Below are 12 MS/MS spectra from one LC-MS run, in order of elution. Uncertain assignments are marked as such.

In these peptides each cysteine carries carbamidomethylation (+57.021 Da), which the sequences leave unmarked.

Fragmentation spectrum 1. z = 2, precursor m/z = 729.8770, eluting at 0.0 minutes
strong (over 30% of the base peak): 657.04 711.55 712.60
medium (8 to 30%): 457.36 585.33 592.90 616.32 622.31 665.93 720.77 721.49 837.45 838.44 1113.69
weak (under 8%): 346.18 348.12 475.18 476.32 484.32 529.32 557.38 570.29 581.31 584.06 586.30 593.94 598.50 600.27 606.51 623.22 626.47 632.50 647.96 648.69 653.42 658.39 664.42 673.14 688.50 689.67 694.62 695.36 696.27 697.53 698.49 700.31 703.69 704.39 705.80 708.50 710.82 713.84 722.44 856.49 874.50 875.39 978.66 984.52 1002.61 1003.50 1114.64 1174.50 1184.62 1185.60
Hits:
- KRGDKHDFEAKQ | very high
Error: +1.3 ppm
From protein: Atrial natriuretic peptide receptor 3 (NPR3, P17342)
Location: 303-314
Observed mass: 1457.739 Da
Fragment matches: 657.04 [b11^2+ or y11-18^2+] | 837.45 [b7] | 592.90 [b10^2+] | 1113.69 [b9] | 622.31 [y5] | 720.77 [parent-18^2+] | 585.33 [b5] | 457.36 [b4] | 838.44 [b7 iso1] | 665.93 [y11^2+] | 1002.61 [y8] | 874.50 [y7] | 704.39 [b6-18] | 623.22 [y5 iso1] | 346.18 [y3] | 1114.64 [b9 iso1] | 856.49 [y7-18] | 586.30 [b5 iso1] | 1184.62 [b10] | 875.39 [y7 iso1] | 1174.50 [y10] | 1003.50 [y8 iso1]

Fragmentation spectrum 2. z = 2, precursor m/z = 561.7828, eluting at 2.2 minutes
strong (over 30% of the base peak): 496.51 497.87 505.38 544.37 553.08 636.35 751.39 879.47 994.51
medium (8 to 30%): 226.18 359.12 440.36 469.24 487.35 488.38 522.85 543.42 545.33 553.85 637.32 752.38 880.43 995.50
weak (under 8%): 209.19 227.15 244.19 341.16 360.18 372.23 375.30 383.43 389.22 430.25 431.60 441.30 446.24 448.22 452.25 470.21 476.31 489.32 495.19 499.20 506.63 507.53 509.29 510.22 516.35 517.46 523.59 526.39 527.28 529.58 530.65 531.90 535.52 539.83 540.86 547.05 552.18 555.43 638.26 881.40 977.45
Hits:
- KDKN(+0.98)CTSRL | very high
Error: +1.0 ppm
From protein: Angiotensinogen (AGT, P01019)
Location: 158-166
Observed mass: 1121.551 Da
Fragment matches: 553.08 [parent-18^2+] | 636.35 [y5] | 497.87 [y8^2+] | 751.39 [y6] | 994.51 [y8] | 879.47 [y7] | 496.51 [b8^2+] | 440.36 [y7^2+] | 487.35 [b4] | 469.24 [b4-18] | 752.38 [y6 iso1] | 995.50 [y8 iso1] | 637.32 [y5 iso1] | 226.18 [b2-18] | 488.38 [b4 iso1] | 880.43 [y7 iso1] | 244.19 [b2] | 372.23 [b3] | 476.31 [y4] | 375.30 [y3] | 977.45 [y8-17]

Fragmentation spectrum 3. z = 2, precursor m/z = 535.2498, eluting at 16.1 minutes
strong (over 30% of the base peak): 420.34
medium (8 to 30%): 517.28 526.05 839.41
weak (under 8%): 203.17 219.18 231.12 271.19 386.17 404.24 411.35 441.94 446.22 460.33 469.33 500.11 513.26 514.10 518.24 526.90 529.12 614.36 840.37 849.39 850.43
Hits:
- TEPGAGQTHTA | high
Error: +1.4 ppm
From protein: Collagen alpha-1(XVIII) chain (COL18A1, P39060)
Location: 555-565
Observed mass: 1068.485 Da
Fragment matches: 420.34 [y9^2+] | 839.41 [y9] | 526.05 [parent-18^2+] | 231.12 [b2] | 840.37 [y9 iso1] | 203.17 [a2] | 513.26 [b6]

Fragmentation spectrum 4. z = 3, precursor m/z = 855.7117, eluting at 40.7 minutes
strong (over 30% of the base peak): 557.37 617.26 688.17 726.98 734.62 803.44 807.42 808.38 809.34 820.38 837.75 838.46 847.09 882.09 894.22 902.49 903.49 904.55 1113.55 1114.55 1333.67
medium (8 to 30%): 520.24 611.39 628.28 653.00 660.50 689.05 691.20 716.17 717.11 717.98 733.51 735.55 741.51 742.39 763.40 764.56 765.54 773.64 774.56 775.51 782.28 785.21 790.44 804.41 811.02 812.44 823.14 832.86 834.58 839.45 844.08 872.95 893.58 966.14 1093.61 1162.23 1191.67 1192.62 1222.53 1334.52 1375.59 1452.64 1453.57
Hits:
- LEGEESRM(+15.99)SGECAPNVSVSVSTSH | high
Error: +0.5 ppm
From protein: Keratin, type II cytoskeletal 1 (KRT1, P04264)
Location: 486-509
Observed mass: 2564.113 Da
Fragment matches: 1113.55 [y11] | 726.98 [b13^2+] | 902.49 [y9] | 557.37 [y11^2+] | 803.44 [y8] | 882.09 [b16^2+] | 1114.55 [y11 iso1] | 809.34 [y16^2+] | 617.26 [y6] | 1162.23 [y22^2+ or b22^2+] | 691.20 [b12^2+] | 1452.64 [b13] | 717.98 [b13-18^2+] | 804.41 [y8 iso1] | 775.51 [b14^2+] | 966.14 [b18-18^2+] | 1453.57 [b13 iso1] | 611.39 [b11^2+] | 872.95 [b16-18^2+] | 716.17 [y7]

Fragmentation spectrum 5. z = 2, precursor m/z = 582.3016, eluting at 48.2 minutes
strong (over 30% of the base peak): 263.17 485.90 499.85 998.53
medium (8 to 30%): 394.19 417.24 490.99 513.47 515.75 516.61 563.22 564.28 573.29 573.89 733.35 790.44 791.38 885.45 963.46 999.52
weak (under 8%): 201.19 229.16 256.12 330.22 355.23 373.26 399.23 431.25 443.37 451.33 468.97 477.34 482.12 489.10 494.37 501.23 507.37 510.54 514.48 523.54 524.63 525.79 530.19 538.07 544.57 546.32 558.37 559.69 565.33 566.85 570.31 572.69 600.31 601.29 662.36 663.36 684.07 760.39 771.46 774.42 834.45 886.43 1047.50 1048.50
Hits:
- TVETPDKNIF | very high
Error: +1.4 ppm
From protein: Thyroxine-binding globulin (SERPINA7, P05543)
Location: 58-67
Observed mass: 1162.589 Da
Fragment matches: 499.85 [b9^2+] | 998.53 [b9] | 573.29 [parent-18^2+] | 885.45 [b8] | 963.46 [y8] | 999.52 [b9 iso1] | 733.35 [y6] | 431.25 [b4] | 886.43 [b8 iso1] | 834.45 [y7] | 201.19 [b2] | 771.46 [b7] | 330.22 [b3]

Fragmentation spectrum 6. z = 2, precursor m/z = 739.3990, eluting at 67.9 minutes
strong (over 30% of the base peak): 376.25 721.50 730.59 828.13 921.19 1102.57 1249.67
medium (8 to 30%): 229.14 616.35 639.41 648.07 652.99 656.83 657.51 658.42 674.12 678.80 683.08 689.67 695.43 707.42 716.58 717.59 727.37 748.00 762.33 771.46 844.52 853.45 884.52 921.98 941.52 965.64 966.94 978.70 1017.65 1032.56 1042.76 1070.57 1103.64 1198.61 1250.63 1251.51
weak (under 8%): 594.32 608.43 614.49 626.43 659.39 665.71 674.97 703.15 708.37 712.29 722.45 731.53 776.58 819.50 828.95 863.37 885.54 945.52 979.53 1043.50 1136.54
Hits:
- TVSSASTKGPSVFPL | very high
Error: +0.7 ppm
From protein: Immunoglobulin gamma-1 heavy chain (P0DOX5)
Location: 116-130
Observed mass: 1476.783 Da
Fragment matches: 1102.57 [b12] | 1249.67 [b13] | 376.25 [y3] | 730.59 [parent-18^2+] | 1103.64 [y11] | 1250.63 [b13 iso1] | 229.14 [y2] | 674.12 [b14^2+] | 1032.56 [y10] | 639.41 [y13^2+] | 844.52 [y8] | 762.33 [b8] | 616.35 [b7-18] | 819.50 [b9] | 945.52 [y9] | 659.39 [y6]

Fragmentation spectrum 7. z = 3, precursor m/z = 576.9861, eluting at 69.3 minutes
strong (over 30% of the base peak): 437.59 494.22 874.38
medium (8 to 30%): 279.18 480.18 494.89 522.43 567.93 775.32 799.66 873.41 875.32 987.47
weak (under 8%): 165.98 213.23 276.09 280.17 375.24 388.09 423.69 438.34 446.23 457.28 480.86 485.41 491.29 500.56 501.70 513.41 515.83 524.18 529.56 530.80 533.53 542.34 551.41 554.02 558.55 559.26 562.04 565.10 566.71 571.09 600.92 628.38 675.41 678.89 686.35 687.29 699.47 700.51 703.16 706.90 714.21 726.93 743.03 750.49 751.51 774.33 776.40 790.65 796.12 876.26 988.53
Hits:
- TVRDTLPSCAVRAGLL | high
Error: +0.7 ppm
From protein: N-acetylmuramoyl-L-alanine amidase (PGLYRP2, Q96PD5)
Location: 498-513
Observed mass: 1727.936 Da
Fragment matches: 799.66 [b15^2+] | 522.43 [y10^2+] | 686.35 [b6] | 743.03 [b14^2+] | 551.41 [b10^2+] | 687.29 [b6 iso1] | 515.83 [b9^2+] | 600.92 [b11^2+] | 628.38 [y6]

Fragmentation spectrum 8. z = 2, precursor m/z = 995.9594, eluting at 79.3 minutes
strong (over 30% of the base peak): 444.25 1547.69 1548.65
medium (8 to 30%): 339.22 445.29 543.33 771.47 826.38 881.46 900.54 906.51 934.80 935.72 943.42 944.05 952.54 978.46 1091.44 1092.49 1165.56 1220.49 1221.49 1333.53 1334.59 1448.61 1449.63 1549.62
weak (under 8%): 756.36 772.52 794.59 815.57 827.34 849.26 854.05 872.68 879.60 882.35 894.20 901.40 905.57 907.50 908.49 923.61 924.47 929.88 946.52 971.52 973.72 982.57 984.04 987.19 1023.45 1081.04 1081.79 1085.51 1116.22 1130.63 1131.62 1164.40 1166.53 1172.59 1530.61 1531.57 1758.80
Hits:
- IDCEKMENAELDVPIQS | very high
Error: +1.0 ppm
From protein: Thrombospondin-1 (THBS1, P07996)
Location: 169-185
Observed mass: 1989.904 Da
Fragment matches: 1547.69 [b13] | 1548.65 [b13 iso1] | 444.25 [y4] | 1220.49 [b10] | 943.42 [b16^2+] | 1091.44 [b9] | 900.54 [y8] | 1221.49 [b10 iso1] | 771.47 [y7] | 445.29 [y4 iso1] | 1333.53 [b11] | 543.33 [y5] | 1448.61 [b12] | 1334.59 [b11 iso1] | 906.51 [b7] | 1092.49 [b9 iso1] | 772.52 [y7 iso1] | 907.50 [b7 iso1] | 1530.61 [b13-17] | 1531.57 [b13-17 iso1] | 987.19 [parent-18^2+] | 971.52 [y9] | 901.40 [y8 iso1] | 1085.51 [y10]

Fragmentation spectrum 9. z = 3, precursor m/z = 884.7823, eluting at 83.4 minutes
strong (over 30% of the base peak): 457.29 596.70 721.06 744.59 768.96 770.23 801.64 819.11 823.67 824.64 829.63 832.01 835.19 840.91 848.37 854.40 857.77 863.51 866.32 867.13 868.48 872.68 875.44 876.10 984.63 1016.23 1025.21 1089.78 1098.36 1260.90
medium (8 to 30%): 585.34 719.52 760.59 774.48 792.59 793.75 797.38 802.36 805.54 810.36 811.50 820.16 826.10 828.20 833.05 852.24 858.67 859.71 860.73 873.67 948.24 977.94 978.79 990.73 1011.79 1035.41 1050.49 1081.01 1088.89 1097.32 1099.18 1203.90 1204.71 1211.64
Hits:
- AVTGNGLANQGNNPEVQVDTSKPDIL via the M+1 peak | high
From protein: Glypican-4 (GPC4, O75487)
Location: 435-460
Observed mass: 2651.325 Da (M+1 peak)
Fragment matches: 1098.36 [b22^2+] | 835.19 [y15^2+] | 1025.21 [b21-18^2+] | 768.96 [b16^2+] | 457.29 [y4] | 984.63 [y18^2+] | 721.06 [y13^2+] | 863.51 [y16^2+] | 1260.90 [b25^2+] | 1211.64 [b13] | 990.73 [b20^2+] | 826.10 [y15-18^2+] | 585.34 [y5] | 719.52 [b15^2+]

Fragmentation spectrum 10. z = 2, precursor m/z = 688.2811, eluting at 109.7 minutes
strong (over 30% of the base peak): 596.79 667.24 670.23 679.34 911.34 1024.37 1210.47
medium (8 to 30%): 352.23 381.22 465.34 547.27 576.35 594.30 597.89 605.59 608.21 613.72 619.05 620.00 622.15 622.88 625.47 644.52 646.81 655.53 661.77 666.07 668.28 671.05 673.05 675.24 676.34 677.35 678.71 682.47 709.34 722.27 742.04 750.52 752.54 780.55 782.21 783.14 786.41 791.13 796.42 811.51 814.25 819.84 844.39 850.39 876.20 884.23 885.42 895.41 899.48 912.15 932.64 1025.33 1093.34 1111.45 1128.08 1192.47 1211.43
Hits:
- SYDDDADELSVF | very high
Error: +1.0 ppm
From protein: Insulin-like growth factor-binding protein complex acid labile subunit (IGFALS, P35858)
Location: 48-59
Observed mass: 1374.548 Da
Fragment matches: 1210.47 [b11] | 679.34 [parent-18^2+] | 1024.37 [b9] | 911.34 [b8] | 667.24 [b6] | 1093.34 [b10-18] | 1211.43 [b11 iso1] | 782.21 [b7] | 709.34 [y6] | 1192.47 [b11-18] | 594.30 [y5] | 1111.45 [b10] | 912.15 [b8 iso1] | 1025.33 [b9 iso1] | 352.23 [y3] | 465.34 [y4] | 668.28 [b6 iso1] | 783.14 [b7 iso1] | 895.41 [y8] | 576.35 [y5-18]

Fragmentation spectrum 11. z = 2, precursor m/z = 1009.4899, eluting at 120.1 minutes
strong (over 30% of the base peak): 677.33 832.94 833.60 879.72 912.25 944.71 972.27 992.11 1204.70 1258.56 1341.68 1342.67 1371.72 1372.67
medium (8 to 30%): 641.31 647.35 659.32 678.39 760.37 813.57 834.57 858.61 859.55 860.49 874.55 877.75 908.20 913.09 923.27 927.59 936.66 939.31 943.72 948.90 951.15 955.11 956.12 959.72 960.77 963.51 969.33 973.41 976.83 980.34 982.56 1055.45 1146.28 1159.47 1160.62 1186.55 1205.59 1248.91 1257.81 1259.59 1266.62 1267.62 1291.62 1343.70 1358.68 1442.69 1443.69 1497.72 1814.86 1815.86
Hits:
- SLCSTQPDGNVVIACLVQG | high
Error: +2.2 ppm
From protein: Immunoglobulin heavy constant alpha 1 (IGHA1, P01876)
Location: 12-30
Observed mass: 2016.965 Da
Fragment matches: 1341.68 [y13] | 1342.67 [y13 iso1] | 677.33 [b6] | 1371.72 [b13] | 1372.67 [b13 iso1] | 1258.56 [b12] | 1259.59 [b12 iso1] | 1159.47 [b11] | 760.37 [y7] | 859.55 [y8] | 647.35 [y6] | 1160.62 [b11 iso1] | 678.39 [b6 iso1] | 659.32 [b6-18] | 860.49 [y8 iso1] | 1442.69 [b14] | 1443.69 [b14 iso1] | 1814.86 [b17]

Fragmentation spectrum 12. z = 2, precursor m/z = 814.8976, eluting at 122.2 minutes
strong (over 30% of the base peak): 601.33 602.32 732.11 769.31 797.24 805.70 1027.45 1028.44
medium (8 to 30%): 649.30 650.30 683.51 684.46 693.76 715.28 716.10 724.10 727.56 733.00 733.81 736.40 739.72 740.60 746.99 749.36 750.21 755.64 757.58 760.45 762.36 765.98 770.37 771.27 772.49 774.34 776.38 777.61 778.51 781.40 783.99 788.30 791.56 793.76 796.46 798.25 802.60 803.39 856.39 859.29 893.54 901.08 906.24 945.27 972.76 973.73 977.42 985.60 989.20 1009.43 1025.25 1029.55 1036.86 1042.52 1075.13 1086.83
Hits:
- ILGEEDDSPAPPQLF via the M+1 peak | moderate
Observed mass: 1627.781 Da (M+1 peak)
Fragment matches: 601.33 [y5] | 1027.45 [b10] | 1028.44 [b10 iso1] | 805.70 [parent-18^2+] | 602.32 [y5 iso1] | 769.31 [y7] | 1009.43 [b10-18] | 859.29 [b8] | 856.39 [y8]

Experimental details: Source species: Homo sapiens. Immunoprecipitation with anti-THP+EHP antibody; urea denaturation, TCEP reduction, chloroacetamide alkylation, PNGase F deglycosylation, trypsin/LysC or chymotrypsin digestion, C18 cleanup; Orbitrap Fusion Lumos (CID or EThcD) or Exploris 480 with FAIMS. Sample details: method: Orbitrap Fusion Lumos, chymotrypsin digest, CID. The digest was prepared with chymotrypsin. Fragmentation technique: CID. Expect fragment mass errors of up to 0.5 m/z.